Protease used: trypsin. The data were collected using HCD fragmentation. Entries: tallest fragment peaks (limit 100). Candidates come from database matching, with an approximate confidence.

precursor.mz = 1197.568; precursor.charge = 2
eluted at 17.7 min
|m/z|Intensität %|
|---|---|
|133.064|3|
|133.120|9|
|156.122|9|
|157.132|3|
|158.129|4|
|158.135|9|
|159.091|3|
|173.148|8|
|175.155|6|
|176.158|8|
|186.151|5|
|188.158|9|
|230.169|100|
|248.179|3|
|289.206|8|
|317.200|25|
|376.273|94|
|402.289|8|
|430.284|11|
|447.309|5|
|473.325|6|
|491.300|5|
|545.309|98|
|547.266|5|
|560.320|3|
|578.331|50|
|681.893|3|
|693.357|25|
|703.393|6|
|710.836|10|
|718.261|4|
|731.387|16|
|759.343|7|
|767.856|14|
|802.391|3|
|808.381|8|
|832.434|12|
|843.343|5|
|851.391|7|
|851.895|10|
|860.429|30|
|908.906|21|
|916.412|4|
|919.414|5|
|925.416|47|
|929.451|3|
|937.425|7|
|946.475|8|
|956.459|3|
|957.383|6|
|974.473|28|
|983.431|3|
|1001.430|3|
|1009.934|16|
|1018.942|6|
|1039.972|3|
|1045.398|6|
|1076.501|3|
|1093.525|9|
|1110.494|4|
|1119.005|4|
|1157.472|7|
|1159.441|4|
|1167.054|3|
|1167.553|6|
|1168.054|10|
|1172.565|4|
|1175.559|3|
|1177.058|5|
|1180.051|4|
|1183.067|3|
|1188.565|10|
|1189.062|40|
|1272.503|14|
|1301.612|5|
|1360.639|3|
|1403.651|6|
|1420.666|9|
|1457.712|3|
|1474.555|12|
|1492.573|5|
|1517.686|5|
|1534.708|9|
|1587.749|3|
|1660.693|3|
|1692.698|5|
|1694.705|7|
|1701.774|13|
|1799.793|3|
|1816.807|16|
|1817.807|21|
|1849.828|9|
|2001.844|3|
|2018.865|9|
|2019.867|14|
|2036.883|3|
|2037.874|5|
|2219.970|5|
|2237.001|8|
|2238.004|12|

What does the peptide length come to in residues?
The peptide has 16 residues.

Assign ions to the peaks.
230.17: tag ion
545.31: b3
376.27: y1
578.33: y3
925.42: y13++
1189.06: precursor-NH3++
860.43: b5
974.47: b6
693.36: y4
317.20: b1
1817.81: b13 M+1
908.91: b13++
1816.81: b13
1009.93: b15++
731.39: b4
2019.87: b15 M+1
767.86: y11++
1701.77: b12
832.43: a5
430.28: b2
710.84: y10++
1188.57: precursor-H2O++
851.90: b12++ M+1
1093.53: y7
1849.83: y13
1420.67: y10
2018.87: b15
1534.71: y11
289.21: a1
808.38: y5
946.48: a6
402.29: a2
851.39: b12++
937.43: y6
759.34: y11-NH3++
1403.65: y10-NH3
703.39: a4
1517.69: y11-NH3
491.30: y2
919.41: y6-H2O
1301.61: b9
1172.57: b8
916.41: y13-H2O++
159.09: imm(W)
1799.79: b13-NH3
956.46: b6-H2O
2001.84: b15-NH3
560.32: y3-H2O
1457.71: b10
1001.43: b15-NH3++
1076.50: y7-NH3

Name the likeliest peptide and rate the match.
[TMT6plex]-SLDWENPTEREDDSDK[TMT6plex] - almost certain, 99%

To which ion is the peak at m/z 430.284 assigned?
m/z 430.284: b2, the first 2 residues (SL), charge 1+.